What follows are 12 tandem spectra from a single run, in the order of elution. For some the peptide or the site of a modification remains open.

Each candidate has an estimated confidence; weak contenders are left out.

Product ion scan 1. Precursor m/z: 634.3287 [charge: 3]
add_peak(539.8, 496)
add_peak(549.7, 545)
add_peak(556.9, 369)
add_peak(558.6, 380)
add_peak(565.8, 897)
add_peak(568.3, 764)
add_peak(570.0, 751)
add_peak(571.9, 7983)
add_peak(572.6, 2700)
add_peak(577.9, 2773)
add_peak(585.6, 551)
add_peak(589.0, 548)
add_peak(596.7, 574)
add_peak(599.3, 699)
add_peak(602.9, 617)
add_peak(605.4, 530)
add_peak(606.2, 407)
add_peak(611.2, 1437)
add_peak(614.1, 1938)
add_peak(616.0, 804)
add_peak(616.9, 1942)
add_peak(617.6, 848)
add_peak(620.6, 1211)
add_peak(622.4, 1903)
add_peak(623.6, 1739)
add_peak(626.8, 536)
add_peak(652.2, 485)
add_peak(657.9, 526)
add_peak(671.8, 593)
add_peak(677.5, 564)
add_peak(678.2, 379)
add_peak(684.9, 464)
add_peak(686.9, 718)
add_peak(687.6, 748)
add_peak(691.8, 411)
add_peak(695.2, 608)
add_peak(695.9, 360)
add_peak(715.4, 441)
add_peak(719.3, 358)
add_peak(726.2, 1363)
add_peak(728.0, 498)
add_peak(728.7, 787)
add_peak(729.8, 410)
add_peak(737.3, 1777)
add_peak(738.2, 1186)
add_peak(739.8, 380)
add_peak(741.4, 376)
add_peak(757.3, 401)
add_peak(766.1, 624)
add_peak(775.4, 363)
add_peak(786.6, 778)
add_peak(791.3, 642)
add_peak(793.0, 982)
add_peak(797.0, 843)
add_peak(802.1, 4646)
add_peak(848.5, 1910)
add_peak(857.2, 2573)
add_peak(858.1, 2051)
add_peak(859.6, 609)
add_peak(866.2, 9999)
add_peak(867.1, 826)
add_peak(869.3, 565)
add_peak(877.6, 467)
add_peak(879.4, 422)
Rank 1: AVQETEQNEKNKNLQK - more likely than not
Identified fragments: 622.4 [y10++], 737.3 [y12++], 802.1 [y13++], 866.2 [y14++], 577.9 [y14+++]

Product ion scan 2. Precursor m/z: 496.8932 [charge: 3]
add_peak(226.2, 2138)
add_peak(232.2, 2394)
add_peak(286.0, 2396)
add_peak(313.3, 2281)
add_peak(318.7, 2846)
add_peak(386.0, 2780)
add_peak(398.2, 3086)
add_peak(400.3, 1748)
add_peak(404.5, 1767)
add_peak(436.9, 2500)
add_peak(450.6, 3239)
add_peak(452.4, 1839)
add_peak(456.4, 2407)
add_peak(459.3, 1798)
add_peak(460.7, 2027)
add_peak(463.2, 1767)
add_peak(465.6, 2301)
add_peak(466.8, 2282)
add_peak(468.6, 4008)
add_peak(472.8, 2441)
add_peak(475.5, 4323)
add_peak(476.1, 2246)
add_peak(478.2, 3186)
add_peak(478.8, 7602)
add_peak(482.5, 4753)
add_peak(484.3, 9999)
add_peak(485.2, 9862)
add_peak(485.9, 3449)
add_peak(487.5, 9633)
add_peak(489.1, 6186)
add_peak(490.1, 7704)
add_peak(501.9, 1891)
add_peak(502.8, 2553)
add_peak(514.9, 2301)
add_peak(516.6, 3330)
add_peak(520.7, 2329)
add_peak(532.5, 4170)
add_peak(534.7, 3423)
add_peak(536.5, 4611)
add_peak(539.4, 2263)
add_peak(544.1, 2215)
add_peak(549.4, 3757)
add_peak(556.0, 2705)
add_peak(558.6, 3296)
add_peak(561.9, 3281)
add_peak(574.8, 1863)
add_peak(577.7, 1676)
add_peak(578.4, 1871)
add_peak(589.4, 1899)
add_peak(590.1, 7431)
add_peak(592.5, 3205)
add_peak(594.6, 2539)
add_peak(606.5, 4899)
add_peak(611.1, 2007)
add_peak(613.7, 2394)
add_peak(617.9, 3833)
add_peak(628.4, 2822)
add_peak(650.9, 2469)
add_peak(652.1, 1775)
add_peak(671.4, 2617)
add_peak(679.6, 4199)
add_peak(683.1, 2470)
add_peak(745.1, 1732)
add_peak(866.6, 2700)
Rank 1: none found

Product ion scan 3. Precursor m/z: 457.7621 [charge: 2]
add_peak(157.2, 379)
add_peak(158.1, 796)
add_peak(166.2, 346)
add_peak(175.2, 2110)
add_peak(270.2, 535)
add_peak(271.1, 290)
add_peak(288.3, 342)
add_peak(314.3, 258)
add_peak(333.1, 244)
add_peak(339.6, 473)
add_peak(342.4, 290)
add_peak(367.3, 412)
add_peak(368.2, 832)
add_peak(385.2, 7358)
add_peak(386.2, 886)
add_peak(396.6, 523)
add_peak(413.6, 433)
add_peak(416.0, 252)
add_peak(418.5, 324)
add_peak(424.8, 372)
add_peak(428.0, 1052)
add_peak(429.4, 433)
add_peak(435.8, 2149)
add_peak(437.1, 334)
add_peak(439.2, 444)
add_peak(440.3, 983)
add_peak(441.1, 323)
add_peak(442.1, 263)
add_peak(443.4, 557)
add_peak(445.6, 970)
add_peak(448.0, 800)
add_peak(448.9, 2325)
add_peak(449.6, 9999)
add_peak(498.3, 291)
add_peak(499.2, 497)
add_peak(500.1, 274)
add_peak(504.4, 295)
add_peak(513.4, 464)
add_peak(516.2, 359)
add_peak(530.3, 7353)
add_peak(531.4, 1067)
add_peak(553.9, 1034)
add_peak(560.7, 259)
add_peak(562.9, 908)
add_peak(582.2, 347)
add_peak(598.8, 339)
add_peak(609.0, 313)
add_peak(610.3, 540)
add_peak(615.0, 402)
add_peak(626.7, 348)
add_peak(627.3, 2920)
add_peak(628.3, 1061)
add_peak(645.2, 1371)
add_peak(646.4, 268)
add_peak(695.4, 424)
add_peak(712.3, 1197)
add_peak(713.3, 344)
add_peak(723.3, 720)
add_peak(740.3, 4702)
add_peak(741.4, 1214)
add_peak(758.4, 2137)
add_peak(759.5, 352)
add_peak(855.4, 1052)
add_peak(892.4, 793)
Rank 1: RIDNQLR - highly likely
Identified fragments: 175.2 [y1], 288.3 [y2], 530.3 [y4], 758.4 [y6], 385.2 [b3], 499.2 [b4], 627.3 [b5], 740.3 [b6], 158.1 [y1-NH3], 513.4 [y4-NH3], 367.3 [b3-H2O], 368.2 [b3-NH3], 610.3 [b5-NH3], 723.3 [b6-NH3], 448.9 [precursor-H2O++], 386.2 [b3 isotope], 531.4 [y4 isotope], 759.5 [y6 isotope]

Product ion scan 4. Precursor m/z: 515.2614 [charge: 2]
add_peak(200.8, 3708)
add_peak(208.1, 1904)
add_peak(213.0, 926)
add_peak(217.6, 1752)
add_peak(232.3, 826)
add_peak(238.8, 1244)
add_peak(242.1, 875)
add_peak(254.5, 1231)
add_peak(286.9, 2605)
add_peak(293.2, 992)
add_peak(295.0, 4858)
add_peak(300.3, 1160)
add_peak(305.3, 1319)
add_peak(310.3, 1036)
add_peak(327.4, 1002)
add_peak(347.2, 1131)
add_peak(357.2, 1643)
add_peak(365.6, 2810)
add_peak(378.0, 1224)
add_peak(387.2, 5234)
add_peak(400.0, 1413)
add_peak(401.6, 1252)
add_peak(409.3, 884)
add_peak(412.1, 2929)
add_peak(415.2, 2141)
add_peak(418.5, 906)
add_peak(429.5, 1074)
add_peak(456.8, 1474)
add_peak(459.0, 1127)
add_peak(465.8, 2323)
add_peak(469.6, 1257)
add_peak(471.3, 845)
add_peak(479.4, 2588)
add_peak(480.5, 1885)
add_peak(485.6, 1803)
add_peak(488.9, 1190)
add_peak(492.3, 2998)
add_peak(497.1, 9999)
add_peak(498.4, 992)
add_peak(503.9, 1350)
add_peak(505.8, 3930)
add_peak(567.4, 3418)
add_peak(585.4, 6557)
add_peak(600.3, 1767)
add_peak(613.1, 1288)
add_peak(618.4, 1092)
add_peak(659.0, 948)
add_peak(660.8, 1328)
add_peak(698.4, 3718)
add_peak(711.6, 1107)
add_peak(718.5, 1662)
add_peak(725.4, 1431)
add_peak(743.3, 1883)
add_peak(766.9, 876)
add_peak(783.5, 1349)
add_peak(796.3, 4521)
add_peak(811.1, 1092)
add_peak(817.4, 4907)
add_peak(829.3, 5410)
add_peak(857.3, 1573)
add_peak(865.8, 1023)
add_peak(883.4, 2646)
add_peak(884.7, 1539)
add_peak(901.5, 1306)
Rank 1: unassigned

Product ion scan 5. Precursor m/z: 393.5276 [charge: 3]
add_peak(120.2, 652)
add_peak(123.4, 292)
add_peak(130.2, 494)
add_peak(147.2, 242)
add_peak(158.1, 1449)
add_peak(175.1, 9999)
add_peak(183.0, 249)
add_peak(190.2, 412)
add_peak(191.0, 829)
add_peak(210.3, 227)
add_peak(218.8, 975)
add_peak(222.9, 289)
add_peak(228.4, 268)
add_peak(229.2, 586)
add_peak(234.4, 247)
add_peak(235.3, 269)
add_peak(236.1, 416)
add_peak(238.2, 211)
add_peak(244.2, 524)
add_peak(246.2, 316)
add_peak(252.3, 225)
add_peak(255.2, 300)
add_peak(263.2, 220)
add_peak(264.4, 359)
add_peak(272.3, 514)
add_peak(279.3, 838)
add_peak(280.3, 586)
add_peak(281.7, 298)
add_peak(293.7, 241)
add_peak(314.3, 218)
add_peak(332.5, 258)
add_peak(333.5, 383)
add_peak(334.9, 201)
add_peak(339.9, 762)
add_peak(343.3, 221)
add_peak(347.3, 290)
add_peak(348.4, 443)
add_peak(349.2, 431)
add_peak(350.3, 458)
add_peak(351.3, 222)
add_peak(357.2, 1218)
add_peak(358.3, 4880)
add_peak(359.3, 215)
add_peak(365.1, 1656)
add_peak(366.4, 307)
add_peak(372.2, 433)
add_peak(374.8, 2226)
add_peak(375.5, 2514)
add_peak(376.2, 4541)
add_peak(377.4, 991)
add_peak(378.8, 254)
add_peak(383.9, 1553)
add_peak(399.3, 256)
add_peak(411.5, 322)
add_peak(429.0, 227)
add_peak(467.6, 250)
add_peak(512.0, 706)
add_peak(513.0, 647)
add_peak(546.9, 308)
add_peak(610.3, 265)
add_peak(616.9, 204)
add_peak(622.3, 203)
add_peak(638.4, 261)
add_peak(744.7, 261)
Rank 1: not identified

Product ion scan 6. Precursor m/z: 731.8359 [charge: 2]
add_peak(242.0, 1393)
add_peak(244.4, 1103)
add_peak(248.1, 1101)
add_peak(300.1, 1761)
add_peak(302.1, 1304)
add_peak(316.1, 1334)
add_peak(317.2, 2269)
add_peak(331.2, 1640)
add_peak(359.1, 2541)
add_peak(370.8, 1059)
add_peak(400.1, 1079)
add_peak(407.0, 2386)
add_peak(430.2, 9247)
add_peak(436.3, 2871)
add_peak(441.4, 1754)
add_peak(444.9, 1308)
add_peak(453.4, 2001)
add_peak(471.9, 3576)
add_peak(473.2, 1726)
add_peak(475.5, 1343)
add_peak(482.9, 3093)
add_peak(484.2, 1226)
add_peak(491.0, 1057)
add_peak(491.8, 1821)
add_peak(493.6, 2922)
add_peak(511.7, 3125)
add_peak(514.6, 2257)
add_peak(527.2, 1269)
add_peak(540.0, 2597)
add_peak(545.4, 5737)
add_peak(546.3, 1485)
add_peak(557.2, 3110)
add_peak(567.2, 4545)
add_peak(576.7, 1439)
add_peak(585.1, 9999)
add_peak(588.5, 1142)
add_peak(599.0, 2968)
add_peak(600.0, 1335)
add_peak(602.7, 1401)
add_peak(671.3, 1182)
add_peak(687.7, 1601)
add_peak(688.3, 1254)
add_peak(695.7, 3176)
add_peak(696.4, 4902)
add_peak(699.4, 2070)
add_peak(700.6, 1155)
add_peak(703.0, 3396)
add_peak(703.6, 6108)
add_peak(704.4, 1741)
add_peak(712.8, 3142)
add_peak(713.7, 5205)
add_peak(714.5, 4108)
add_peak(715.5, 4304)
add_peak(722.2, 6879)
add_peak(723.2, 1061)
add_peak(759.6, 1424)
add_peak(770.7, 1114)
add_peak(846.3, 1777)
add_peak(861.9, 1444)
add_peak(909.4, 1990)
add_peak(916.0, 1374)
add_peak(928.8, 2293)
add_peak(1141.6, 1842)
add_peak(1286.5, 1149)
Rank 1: no confident match

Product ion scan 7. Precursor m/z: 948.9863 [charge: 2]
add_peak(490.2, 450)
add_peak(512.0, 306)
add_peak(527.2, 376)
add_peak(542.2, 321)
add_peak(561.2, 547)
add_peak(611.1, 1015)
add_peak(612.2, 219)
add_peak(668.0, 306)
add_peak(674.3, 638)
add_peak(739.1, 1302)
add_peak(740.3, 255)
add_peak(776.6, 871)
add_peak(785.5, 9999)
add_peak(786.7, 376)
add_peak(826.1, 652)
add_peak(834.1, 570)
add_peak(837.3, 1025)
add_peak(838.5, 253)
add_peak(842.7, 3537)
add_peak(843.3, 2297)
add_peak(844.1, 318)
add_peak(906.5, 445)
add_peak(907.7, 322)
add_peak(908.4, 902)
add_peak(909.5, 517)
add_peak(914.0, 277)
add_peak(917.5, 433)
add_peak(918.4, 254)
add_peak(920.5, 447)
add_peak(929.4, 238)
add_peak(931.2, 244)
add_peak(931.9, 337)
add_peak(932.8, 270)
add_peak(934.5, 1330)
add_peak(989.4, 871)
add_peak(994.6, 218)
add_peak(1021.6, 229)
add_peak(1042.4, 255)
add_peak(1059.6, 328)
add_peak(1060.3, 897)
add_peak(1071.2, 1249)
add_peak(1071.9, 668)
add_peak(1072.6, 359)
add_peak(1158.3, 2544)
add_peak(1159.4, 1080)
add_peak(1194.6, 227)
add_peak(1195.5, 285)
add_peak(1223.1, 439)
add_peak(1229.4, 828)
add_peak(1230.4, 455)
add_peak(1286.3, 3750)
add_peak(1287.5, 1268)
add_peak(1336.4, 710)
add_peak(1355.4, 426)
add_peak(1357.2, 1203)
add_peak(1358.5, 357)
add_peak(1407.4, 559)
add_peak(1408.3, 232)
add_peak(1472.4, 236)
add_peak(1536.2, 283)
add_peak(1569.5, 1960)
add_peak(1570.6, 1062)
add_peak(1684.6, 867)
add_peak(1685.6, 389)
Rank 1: LVDPDAGASYAYLAETIK - almost certain
Identified fragments: 490.2 [y4], 561.2 [y5], 674.3 [y6], 837.3 [y7], 908.4 [y8], 1071.2 [y9], 1158.3 [y10], 1229.4 [y11], 1286.3 [y12], 1357.2 [y13], 1472.4 [y14], 1569.5 [y15], 785.5 [y15++], 1684.6 [y16], 842.7 [y16++], 611.1 [b6], 668.0 [b7], 739.1 [b8], 826.1 [b9], 989.4 [b10], 1060.3 [b11], 1336.4 [b13], 1407.4 [b14], 512.0 [a5], 612.2 [b6 isotope], 740.3 [b8 isotope], 909.5 [y8 isotope], 1159.4 [y10 isotope], 1230.4 [y11 isotope], 1287.5 [y12 isotope], 1408.3 [b14 isotope], 1570.6 [y15 isotope], 1685.6 [y16 isotope]

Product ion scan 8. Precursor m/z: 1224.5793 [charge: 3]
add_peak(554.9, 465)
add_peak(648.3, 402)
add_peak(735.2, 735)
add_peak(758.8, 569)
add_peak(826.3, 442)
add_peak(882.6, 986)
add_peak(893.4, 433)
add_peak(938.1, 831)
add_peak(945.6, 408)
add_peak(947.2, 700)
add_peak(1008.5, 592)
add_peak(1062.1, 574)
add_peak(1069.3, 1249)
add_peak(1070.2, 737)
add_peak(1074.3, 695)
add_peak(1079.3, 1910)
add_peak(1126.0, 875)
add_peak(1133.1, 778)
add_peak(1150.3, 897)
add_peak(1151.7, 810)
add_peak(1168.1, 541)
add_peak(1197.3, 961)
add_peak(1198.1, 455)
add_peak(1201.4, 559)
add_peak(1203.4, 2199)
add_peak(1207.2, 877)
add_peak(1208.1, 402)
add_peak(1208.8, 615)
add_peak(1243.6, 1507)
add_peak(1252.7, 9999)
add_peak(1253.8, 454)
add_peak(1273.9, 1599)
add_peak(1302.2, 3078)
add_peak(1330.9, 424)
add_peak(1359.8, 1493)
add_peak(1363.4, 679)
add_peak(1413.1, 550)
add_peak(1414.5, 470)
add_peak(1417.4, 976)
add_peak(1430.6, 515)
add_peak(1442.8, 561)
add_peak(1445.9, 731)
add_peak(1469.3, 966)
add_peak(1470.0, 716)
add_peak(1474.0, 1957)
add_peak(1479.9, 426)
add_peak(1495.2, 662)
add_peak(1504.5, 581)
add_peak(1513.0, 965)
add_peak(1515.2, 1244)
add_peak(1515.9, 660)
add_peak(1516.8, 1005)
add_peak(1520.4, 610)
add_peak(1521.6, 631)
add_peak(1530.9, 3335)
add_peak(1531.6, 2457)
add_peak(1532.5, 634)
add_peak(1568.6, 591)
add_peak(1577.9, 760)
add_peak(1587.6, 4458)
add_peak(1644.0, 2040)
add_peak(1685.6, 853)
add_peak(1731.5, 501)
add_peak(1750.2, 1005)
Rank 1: AGSGLLLNLDDVPQRETEM(ox)TPYEM(ox)MLSESQER - about even / AGSGLLLNLDDVPQRETEM(ox)TPYEMM(ox)LSESQER - about even / AGSGLLLNLDDVPQRETEMTPYEM(ox)M(ox)LSESQER - less likely
Identified fragments for the first candidate: 1126.0 [y9], 1515.2 [y12], 882.6 [y14++], 1252.7 [y20++], 1302.2 [y21++], 1359.8 [y22++], 1417.4 [y23++], 1474.0 [y24++], 1530.9 [y25++], 1587.6 [y26++], 1644.0 [y27++], 1069.3 [b11], 1168.1 [b12], 1079.3 [b20++], 1208.8 [b22++], 1273.9 [b23++], 1469.3 [b26++], 1513.0 [b27++], 1577.9 [y26-H2O++], 1150.3 [b12-H2O], 945.6 [b18-H2O++], 1243.6 [y20-H2O++ or y20-NH3++], 1070.2 [b11 isotope]

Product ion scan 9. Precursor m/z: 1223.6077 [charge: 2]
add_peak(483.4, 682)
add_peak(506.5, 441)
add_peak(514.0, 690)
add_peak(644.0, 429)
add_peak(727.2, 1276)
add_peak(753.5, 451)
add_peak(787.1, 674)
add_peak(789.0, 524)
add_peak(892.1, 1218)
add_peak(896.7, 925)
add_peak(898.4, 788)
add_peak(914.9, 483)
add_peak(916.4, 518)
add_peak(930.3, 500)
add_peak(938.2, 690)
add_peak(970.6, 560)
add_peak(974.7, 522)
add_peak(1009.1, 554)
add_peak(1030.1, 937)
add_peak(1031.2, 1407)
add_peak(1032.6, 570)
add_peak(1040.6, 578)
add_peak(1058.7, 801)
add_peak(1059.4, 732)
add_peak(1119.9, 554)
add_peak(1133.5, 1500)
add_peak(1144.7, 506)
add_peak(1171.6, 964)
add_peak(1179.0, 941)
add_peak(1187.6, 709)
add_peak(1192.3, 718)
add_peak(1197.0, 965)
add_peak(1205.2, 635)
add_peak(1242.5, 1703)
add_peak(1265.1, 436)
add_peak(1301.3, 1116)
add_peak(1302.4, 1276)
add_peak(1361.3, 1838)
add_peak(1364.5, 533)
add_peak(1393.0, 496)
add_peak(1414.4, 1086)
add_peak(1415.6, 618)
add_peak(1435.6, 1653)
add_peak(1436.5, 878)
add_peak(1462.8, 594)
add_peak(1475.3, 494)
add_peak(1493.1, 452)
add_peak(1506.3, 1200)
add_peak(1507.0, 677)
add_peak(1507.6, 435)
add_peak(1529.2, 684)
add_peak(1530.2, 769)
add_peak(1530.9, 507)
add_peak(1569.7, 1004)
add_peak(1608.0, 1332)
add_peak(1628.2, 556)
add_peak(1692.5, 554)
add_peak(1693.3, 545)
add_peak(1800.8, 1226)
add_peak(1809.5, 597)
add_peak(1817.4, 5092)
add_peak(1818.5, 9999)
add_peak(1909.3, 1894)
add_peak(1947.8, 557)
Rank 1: no confident match

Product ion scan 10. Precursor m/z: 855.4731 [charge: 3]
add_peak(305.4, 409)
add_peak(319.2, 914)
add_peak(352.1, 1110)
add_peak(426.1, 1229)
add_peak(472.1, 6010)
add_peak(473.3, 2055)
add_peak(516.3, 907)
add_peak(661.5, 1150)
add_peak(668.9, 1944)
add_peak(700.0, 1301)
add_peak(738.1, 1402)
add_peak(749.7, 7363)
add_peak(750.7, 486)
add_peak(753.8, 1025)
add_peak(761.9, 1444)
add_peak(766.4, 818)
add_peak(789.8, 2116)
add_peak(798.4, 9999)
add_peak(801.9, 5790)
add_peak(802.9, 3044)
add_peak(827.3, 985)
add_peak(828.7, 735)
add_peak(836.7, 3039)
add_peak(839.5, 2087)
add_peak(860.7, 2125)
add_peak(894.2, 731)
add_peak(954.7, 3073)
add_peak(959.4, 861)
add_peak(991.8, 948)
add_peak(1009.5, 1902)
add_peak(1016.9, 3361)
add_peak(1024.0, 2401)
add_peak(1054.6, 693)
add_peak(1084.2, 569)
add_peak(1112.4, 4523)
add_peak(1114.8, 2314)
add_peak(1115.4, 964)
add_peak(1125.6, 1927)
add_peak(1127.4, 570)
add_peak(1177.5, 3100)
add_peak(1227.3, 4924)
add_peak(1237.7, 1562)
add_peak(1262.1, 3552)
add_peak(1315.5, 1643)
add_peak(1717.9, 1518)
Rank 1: no peptide assigned

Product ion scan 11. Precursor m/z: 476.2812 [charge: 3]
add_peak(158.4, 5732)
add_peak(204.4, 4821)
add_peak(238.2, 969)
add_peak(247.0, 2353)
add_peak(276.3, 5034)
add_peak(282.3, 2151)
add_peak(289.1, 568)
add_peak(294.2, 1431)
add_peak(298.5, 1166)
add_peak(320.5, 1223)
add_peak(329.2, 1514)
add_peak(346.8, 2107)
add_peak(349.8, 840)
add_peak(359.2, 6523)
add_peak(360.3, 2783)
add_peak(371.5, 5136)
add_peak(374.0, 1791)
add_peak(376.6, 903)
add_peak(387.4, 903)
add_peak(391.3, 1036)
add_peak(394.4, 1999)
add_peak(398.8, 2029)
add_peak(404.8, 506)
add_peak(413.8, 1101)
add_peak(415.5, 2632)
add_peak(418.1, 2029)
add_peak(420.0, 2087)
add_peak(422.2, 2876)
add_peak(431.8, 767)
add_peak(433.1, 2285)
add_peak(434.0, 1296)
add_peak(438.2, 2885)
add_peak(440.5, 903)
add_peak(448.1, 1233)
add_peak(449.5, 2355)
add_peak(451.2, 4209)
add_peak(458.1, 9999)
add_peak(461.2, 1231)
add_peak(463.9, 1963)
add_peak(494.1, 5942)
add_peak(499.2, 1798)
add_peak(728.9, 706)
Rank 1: no reliable match

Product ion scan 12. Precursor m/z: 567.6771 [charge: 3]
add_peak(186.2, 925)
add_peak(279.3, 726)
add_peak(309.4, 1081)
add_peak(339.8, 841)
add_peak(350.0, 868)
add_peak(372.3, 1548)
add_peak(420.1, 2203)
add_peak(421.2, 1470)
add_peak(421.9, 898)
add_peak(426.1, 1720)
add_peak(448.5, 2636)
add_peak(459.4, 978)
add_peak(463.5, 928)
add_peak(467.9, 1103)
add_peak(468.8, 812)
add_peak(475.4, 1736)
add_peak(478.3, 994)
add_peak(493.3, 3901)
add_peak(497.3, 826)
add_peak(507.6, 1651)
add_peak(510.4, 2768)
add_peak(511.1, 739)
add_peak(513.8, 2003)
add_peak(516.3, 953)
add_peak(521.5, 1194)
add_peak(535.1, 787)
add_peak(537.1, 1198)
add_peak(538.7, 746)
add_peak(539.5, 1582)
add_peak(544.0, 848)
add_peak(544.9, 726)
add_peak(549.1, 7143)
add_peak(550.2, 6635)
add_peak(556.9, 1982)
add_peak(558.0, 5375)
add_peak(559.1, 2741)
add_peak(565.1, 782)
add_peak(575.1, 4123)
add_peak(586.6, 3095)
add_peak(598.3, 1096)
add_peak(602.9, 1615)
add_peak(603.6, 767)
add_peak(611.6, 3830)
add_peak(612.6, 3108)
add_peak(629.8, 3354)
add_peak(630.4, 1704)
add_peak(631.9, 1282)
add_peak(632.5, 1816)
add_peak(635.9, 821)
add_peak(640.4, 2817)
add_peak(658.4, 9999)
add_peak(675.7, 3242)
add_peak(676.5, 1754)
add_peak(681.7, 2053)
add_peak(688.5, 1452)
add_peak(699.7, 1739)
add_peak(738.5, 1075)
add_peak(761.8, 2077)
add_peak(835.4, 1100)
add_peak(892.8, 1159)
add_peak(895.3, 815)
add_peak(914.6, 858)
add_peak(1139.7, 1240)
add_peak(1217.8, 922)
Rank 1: unassigned

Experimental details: The origin of the sample is Trichococcus patagoniensis. Sample details: strain: DSM 18806T; material: cells; treatment: growth at 30 °C; extract: French press lysate, in-gel tryptic digest; fraction: gel slice a. The proteins were cleaved with trypsin. Fragmentation was carried out by CID, with LTQ Orbitrap as the instrument. Fragment masses are of low resolution, good to about 0.5 m/z.